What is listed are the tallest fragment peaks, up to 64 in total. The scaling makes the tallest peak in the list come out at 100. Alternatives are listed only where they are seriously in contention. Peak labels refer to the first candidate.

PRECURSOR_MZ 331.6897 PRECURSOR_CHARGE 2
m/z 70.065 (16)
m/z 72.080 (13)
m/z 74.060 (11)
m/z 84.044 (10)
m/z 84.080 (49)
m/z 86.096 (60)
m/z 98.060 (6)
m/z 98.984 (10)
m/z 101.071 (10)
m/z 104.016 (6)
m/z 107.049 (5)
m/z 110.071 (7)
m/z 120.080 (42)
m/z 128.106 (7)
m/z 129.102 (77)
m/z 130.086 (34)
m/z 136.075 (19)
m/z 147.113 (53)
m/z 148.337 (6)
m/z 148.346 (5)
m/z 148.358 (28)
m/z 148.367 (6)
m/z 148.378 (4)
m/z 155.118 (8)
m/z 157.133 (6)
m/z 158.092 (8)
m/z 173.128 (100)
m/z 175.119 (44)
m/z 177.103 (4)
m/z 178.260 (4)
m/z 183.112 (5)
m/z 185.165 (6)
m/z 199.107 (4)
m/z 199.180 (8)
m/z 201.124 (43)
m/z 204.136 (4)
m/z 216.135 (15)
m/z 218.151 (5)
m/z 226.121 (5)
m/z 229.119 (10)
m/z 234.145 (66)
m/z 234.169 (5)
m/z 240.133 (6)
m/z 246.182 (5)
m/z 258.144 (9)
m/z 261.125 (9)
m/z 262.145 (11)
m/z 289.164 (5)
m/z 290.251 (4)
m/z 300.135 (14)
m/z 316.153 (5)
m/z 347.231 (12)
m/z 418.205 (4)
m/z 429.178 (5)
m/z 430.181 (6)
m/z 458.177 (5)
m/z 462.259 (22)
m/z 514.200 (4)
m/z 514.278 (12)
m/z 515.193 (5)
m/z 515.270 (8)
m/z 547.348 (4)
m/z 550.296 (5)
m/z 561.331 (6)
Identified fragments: 262.145 y3, 462.259 y5, 561.331 y6, 201.124 b2, 183.112 b2-H2O, 74.060 a1, 173.128 a2, 240.133 internal LSG-H2O, 258.144 internal LSG, 72.080 imm(V), 86.096 imm(L/I)
Peptide matches:
1. TVSLSGV (confidence 70%)
2. anything else (confidence 30%)
Neutral mass: 661.365 Da

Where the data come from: The sample: organism: Saccharomyces cerevisiae. The proteins had been digested by trypsin. Fragmented by HCD.